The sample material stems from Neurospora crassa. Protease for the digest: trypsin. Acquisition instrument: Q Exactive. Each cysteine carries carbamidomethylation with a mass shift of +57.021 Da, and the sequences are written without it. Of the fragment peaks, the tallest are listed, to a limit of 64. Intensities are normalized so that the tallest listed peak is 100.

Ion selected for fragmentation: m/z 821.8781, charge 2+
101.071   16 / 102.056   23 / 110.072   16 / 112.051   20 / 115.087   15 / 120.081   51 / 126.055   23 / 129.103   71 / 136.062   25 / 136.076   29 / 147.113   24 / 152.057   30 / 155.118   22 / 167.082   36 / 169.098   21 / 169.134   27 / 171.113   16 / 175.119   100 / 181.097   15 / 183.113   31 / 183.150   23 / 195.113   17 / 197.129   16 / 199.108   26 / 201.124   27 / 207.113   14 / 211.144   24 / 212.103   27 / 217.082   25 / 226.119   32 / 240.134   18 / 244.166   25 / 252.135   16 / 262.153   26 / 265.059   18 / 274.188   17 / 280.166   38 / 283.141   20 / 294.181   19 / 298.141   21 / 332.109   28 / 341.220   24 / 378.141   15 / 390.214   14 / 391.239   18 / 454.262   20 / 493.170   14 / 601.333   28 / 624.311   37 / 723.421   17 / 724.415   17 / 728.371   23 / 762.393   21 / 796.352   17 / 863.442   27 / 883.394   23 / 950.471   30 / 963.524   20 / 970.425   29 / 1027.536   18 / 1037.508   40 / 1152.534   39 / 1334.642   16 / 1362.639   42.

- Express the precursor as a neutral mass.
  1641.742 Da, calculated as (m/z − 1.00728) × 2.

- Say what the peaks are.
  101.07 = Q immonium, 175.12 = y1, 183.15 = a2, 211.14 = b2, 274.19 = y2, 280.17 = b3-H3PO4, 341.22 = int(QLV), 378.14 = b3, 493.17 = int(PS[+79.9663]ID), 624.31 = y11-H2O++, 762.39 = y6, 863.44 = y7, 950.47 = y8, 1037.51 = y9, 1152.53 = y10, 1334.64 = y12-H3PO4

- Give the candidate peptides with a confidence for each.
  IPS[+79.9663]IDSSTSCQLVR
How sure: 99%
Lower-ranked matches: none in contention

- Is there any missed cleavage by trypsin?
  No.

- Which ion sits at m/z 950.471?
  The peak at m/z 950.471 is the ion y8, which here means the last 8 residues (STSCQLVR), charge 1+.

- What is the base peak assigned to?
  m/z 175.119 = y1; the last residue (R), charge 1+.

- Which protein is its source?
  Serine/threonine protein kinase-20 (stk-20, Q7SHL9), residues 194 to 207.